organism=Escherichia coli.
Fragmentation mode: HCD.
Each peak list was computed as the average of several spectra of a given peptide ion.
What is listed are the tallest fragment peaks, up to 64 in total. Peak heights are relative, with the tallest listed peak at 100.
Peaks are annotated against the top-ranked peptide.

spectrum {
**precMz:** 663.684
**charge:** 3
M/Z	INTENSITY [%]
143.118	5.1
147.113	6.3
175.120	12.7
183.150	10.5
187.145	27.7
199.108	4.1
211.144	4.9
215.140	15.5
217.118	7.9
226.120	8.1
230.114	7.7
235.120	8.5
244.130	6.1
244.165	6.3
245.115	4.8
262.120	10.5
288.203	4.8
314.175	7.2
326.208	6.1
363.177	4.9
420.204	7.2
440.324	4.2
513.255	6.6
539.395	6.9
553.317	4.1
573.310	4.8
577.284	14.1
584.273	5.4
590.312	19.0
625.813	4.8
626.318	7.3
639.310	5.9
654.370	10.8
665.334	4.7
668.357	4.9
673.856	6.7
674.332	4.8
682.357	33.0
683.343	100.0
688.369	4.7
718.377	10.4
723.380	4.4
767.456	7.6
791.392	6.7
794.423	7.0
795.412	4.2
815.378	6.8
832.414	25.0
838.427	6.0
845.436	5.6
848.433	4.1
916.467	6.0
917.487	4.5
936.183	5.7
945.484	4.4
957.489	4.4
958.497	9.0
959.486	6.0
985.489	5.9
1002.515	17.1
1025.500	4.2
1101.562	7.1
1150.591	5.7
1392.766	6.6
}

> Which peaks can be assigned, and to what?
175.120 is y1, 211.144 is b2-NH3, 420.204 is y3, 440.324 is b4, 539.395 is b5, 590.312 is y5, 718.377 is y6, 815.378 is y7-NH3, 832.414 is y7, 985.489 is y9-NH3, 1002.515 is y9

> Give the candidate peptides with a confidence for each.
{"KVVIVGC[Dioxidation]GAQGLNQGLNMR": "very high, 99%"}

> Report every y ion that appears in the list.
y1, y3, y5, y6, y7 and y9.